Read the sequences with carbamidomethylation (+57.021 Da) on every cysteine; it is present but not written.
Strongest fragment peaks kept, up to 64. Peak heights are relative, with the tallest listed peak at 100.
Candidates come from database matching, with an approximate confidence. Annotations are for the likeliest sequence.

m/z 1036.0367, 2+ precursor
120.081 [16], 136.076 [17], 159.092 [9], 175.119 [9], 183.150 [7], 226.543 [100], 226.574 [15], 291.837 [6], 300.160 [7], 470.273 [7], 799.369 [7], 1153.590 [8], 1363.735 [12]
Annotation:
175.119  y_1
799.369  y_7
1153.590  y_10
1363.735  y_12
120.081  imm(F)
Suggested sequence: FFGLENPLQLISGADFFR
Posterior probability: 60%

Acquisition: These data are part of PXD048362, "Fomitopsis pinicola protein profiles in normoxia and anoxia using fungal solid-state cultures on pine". Sample from Fomitopsis pinicola. Digestion was done with trypsin. Instrument used: Orbitrap Exploris 480.